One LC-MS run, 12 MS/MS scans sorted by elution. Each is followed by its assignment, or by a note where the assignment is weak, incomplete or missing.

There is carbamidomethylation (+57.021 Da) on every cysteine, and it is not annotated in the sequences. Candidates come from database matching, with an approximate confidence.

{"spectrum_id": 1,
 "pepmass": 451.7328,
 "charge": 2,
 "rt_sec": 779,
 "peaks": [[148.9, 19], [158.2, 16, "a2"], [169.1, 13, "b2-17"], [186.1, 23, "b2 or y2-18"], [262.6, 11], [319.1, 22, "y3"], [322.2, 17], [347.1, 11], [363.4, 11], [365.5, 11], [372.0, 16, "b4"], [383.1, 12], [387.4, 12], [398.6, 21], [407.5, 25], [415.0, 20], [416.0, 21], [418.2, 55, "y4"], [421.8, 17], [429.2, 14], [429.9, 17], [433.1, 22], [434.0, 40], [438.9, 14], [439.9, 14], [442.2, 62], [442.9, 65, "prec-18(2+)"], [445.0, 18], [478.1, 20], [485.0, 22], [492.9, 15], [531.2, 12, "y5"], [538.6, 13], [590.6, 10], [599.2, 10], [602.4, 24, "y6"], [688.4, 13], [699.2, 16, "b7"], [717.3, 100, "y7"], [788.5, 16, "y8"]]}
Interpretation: NADAIVN[Deamidated]GK
Reliability: very high
Elemental formula: C37H63N11O15
Theoretical neutral mass: 901.4505 Da
Backbone bonds with an ion: 7 of 8

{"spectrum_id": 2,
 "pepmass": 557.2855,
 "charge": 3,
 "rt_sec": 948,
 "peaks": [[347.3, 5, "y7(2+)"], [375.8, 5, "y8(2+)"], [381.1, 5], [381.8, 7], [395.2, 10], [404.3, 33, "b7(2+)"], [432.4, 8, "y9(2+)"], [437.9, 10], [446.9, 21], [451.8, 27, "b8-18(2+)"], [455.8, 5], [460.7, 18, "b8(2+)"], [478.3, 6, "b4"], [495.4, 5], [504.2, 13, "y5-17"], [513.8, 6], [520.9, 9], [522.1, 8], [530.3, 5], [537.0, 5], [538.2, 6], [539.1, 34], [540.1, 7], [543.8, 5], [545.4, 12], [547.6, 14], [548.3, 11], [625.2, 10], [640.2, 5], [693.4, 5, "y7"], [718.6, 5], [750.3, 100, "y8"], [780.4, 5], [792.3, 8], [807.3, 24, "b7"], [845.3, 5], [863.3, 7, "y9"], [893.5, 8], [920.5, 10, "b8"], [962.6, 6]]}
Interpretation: KSYVNNTLGN[Deamidated]GSTVSK
Reliability: moderate

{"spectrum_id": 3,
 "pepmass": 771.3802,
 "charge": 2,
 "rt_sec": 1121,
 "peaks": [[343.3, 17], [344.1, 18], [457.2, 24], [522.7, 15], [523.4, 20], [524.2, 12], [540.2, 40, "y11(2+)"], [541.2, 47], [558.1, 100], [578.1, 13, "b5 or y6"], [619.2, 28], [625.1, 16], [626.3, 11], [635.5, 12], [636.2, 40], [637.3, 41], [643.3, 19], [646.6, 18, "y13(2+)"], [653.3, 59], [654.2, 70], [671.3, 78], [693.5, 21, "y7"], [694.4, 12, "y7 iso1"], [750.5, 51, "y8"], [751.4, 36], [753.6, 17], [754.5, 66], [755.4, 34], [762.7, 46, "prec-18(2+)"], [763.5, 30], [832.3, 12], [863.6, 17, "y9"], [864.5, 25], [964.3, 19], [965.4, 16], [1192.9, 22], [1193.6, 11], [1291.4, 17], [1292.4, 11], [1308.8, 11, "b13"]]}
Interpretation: SYVNNTLGN[Deamidated]GSTVSK
Reliability: high
Elemental formula: C64H104N18O26
Theoretical neutral mass: 1540.7369 Da
Backbone bonds with an ion: 6 of 14

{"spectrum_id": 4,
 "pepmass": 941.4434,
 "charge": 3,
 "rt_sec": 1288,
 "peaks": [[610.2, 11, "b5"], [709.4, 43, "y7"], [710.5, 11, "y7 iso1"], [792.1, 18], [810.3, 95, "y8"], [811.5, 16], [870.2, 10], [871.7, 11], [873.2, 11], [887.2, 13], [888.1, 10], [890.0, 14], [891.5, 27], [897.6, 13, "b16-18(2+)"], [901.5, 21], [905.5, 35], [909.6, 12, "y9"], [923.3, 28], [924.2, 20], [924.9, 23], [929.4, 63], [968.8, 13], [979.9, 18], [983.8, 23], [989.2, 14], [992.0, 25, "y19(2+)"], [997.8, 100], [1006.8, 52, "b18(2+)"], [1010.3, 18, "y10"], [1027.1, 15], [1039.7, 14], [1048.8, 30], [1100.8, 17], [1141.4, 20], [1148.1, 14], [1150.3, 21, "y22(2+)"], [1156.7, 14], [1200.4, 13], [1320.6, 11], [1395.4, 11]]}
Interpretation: YVM[Oxidation]ISQTTTNDNNNQATVTPASGSYK as its M+1 isotope
Reliability: low
Not ruled out: YVM[Oxidation]ISQ[Deamidated]TTTNDNNNQATVTPASGSYK - very low; YVM[Oxidation]ISQTTTN[Deamidated]DNNNQATVTPASGSYK - very low; YVM[Oxidation]ISQTTTNDNNN[Deamidated]QATVTPASGSYK - very low

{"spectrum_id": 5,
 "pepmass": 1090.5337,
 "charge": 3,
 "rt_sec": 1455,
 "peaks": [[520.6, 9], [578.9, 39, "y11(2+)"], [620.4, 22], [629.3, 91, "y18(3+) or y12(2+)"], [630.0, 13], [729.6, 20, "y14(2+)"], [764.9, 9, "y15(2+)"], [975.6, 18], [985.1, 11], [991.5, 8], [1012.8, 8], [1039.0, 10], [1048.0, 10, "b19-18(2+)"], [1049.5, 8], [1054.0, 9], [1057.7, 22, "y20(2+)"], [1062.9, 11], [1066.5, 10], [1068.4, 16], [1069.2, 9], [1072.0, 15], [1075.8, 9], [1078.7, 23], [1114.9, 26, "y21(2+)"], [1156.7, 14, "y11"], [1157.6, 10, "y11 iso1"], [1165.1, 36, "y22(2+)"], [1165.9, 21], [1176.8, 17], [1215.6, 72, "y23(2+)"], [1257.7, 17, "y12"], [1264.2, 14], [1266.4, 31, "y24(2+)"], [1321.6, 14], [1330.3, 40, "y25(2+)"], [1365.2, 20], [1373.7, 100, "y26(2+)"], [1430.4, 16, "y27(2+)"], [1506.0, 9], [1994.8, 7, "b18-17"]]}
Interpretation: YVM[Oxidation]ISQTTTNDNNNQATVTPASGSYKFTAK as its M+1 isotope
Reliability: high
Elemental formula: C139H218N38O51S
Theoretical neutral mass: 3267.5354 Da
Backbone bonds with an ion: 12 of 29

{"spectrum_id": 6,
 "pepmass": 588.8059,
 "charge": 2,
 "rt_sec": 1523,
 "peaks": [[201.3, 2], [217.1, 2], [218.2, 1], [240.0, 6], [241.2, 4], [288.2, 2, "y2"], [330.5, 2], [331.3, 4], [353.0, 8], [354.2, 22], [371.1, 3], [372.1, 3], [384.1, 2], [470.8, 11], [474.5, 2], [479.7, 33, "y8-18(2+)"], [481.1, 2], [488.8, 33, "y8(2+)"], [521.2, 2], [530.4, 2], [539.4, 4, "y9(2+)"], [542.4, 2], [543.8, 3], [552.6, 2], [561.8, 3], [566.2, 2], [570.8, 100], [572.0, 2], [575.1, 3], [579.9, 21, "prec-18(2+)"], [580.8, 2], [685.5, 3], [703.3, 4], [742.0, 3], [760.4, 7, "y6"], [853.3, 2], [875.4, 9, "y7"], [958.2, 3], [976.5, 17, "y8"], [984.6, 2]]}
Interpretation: VTTN[Deamidated]GQTWLR
Reliability: very high
Elemental formula: C51H81N15O17
Theoretical neutral mass: 1175.5935 Da
Backbone bonds with an ion: 5 of 9

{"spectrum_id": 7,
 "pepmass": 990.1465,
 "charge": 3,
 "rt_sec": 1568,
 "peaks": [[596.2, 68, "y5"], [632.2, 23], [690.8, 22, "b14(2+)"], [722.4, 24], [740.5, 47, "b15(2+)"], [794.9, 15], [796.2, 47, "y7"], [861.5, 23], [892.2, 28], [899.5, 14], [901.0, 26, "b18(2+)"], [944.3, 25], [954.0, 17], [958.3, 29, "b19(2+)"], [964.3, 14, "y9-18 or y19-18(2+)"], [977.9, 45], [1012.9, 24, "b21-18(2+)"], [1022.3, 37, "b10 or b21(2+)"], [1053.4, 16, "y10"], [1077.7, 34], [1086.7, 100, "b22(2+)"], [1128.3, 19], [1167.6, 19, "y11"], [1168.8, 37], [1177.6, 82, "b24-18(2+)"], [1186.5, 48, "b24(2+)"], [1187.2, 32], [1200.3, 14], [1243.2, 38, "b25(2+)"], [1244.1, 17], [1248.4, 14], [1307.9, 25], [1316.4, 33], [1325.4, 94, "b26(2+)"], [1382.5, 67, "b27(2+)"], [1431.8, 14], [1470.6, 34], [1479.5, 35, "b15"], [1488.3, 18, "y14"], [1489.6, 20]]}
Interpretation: TTTIHNAPDATSAVVGTYNAGETVNYN[Deamidated]GK as its M+1 isotope
Reliability: moderate
Not ruled out: TTTIHNAPDATSAVVGTYN[Deamidated]AGETVNYN[Deamidated]GK - very low
Either deamidation, or the instrument picked a heavier isotope.

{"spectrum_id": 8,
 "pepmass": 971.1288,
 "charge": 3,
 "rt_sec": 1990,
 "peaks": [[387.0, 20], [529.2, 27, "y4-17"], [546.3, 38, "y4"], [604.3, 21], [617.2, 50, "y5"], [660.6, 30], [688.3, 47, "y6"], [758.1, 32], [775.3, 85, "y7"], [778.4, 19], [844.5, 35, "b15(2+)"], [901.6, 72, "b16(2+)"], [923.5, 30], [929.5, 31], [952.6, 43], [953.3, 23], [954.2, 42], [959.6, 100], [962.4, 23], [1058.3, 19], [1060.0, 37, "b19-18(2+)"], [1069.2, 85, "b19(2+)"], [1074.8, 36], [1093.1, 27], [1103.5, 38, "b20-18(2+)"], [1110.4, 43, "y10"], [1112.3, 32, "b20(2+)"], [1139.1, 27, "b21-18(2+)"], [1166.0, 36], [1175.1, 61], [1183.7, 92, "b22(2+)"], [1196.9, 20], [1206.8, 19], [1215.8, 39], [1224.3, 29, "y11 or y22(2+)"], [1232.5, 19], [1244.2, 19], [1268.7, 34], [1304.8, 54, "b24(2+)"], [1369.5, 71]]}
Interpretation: N[Deamidated]GQYIGKYQLSASYLNGDYSAANQER
Reliability: moderate
Not ruled out: NGQ[Deamidated]YIGKYQLSASYLNGDYSAANQER - very low
The site of the modification is ambiguous.

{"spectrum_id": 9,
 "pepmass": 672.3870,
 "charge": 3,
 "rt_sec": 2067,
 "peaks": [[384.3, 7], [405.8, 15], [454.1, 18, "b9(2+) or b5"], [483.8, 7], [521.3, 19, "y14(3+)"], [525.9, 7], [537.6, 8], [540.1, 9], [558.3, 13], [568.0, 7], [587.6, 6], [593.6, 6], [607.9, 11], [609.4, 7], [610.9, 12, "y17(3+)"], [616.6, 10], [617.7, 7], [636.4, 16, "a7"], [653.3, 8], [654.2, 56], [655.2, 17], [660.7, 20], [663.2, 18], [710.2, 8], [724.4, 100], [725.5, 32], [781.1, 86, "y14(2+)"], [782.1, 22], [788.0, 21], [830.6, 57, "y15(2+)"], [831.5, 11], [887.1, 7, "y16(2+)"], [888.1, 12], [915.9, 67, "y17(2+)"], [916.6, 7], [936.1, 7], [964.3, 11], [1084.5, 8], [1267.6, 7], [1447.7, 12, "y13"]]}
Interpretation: ALGLVIPELNGKLQGHAQR as its M+1 isotope
Reliability: very low
Not ruled out: ALGLVIPELN[Deamidated]GKLQGHAQR - very low
Either deamidation, or the instrument picked a heavier isotope.

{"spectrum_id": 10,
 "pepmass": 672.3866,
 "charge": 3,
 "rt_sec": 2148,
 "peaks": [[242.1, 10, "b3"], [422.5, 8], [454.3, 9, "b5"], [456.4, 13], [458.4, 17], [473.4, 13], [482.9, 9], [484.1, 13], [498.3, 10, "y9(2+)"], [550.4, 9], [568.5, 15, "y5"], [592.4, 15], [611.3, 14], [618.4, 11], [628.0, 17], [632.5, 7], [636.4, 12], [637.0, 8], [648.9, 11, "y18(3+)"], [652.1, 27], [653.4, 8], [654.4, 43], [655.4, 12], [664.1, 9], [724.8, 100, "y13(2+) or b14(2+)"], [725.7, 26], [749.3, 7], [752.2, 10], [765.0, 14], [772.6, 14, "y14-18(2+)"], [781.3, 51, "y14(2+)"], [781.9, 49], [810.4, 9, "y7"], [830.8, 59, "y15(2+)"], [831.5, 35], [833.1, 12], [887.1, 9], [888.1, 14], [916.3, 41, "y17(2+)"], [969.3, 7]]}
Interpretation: ALGLVIPELNGKLQ[Deamidated]GHAQR
Reliability: low
Not ruled out: ALGLVIPELN[Deamidated]GKLQGHAQR - very low; ALGLVIPELNGKLQGHAQ[Deamidated]R - very low
The site of the modification is ambiguous.

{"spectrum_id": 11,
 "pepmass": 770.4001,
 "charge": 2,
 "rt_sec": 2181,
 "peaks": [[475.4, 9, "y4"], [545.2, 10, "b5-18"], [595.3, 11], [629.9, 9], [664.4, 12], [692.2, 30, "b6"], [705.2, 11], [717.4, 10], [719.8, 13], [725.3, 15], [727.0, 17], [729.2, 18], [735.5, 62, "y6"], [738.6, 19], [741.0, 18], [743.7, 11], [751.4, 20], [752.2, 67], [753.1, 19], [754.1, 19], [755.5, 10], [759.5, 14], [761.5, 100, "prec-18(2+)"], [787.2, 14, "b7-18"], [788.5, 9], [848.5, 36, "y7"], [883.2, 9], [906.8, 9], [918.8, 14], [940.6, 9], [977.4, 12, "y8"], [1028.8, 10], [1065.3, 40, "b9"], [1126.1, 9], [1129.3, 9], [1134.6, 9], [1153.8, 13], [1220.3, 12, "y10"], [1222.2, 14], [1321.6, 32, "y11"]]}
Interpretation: AM[Oxidation]TS[Formyl]QEIFLSQIK
Reliability: moderate
Not ruled out: AM[Oxidation]T[Formyl]SQEIFLSQIK - very low
The site of the modification is ambiguous.

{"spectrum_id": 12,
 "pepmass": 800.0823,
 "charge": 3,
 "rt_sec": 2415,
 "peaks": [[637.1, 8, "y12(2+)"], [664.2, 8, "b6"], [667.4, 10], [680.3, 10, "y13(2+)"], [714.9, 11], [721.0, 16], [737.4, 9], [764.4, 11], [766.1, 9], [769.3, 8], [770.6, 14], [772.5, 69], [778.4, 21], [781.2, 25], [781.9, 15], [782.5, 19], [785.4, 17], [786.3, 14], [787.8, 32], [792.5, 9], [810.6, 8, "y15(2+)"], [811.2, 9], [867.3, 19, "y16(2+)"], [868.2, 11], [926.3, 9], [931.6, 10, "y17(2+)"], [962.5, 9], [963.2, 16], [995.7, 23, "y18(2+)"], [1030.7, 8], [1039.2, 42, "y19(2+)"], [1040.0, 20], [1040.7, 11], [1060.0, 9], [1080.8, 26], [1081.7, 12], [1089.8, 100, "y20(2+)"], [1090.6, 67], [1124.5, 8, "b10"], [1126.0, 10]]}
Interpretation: AM[Oxidation]TSQEIFLSQIKAGAISGWNK as its M+2 isotope
Reliability: high
Not ruled out: AM[Oxidation]TSQEIFLSQIKAGAISGWN[Deamidated]K as its M+1 isotope - very low
Either deamidation, or the instrument picked a heavier isotope.
Elemental formula: C106H170N28O33S
Theoretical neutral mass: 2395.2206 Da
Backbone bonds with an ion: 8 of 21

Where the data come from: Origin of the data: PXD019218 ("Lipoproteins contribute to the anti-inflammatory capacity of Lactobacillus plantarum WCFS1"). The material is from Lactiplantibacillus plantarum WCFS1. Lactobacillus plantarum WCFS1 wild type and its lgt (prolipoprotein diacylglyceryl transferase) deletion mutant were compared by proteomics of culture supernatant proteins. The aim was to see how loss of lipoprotein acylation changes the secreted proteins, including release of lipoproteins. Culture supernatant proteins TCA-precipitated, SDS-PAGE, five gel slices per sample, in-gel trypsin digestion, C18 cleanup, nanoLC (EASY-nLC) on LTQ Orbitrap XL, label-free quantitation. Sample details: strain: WCFS1; material: culture supernatant proteins; medium: chemically defined medium; extract: TCA precipitation, SDS-PAGE gel slices; genotype: wild type; fraction: gel slice 1. Protein digestion was performed with trypsin. Fragmentation mode: CID. Fragment tolerance: 0.5 m/z.